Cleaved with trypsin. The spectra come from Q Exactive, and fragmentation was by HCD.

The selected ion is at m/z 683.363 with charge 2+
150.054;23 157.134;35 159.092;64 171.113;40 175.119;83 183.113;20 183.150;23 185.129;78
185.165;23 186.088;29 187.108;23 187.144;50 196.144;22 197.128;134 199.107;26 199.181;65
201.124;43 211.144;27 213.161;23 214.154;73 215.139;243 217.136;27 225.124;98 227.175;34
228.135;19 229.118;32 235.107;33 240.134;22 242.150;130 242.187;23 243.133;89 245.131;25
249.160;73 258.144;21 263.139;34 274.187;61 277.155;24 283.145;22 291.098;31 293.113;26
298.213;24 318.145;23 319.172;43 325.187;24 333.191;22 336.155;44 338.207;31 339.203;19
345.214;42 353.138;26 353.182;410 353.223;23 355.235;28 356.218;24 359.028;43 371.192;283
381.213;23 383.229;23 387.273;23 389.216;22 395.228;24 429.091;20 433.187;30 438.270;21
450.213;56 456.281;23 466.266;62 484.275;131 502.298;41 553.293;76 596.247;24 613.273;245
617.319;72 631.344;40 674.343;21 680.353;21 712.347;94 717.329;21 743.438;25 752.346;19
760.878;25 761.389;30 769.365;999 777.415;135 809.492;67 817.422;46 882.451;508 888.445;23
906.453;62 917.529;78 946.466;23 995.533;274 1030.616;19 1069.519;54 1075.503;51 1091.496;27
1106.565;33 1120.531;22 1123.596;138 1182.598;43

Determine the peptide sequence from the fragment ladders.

At charge 2+, a precursor m/z of 683.363 gives a neutral mass of 1364.711 Da.

Here is the y series, read from the C-terminus and starting from water plus a proton (19.018):
y1 175.119: +156.101 = R
y3 319.172: +144.053 = tentatively G + S, order unknown
y4 450.213: +131.041 = M
y5 613.273: +163.060 = Y
y6 712.347: +99.074 = V
y7 769.365: +57.018 = G
y8 882.451: +113.086 = L/I
y9 995.533: +113.082 = L/I
y10 1123.596: +128.063 = Q
The gap from the last y ion to the whole peptide (MH+) is 242.12, which corresponds to tentatively E + L/I, or K + N, order unknown

b ladder (N-terminus first), start = proton (1.007):
b2 243.133: +242.126 = tentatively E + L/I, or K + N, order unknown
b3 371.192: +128.059 = Q
b4 484.275: +113.083 = L/I

That gives [242.126 Da]QLLGVYM[144.053 Da]R; these steps do not settle the rest. Mass does not tell L from I, so L stands for either.

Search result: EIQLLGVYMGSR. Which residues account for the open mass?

242.126 Da is EI, whose residues add up to 242.127.
144.053 Da is GS, whose residues add up to 144.053.
The whole peptide comes to 1364.712 Da, against 1364.711 measured.

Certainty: secure
Peak annotations:
ion	m/z
int(LG)	171.113
y1	175.119
int(LL-28)	199.181
int(IQ-28)	214.154
a2	215.139
b2-18	225.124
int(LL)	227.175
int(IQ)	242.150
b2	243.133
int(VY)	263.139
y3	319.172
b3-18	353.182
int(IQL)	355.235
b3	371.192
y4-17	433.187
y4	450.213
a4	456.281
b4-18	466.266
b4	484.275
y10-18^2	553.293
y5-17	596.247
y5	613.273
y6	712.347
y7-17	752.346
y7	769.365
y8	882.451
y9	995.533
y10-17	1106.565
y10	1123.596
Likely interfering peptide: LALYEPLGEFSK, 2+, precursor 683.87. Ions: b2 185.129, b3 298.213, y3 381.213, y7 777.415, y8 906.453, y9 1069.519, y10 1182.598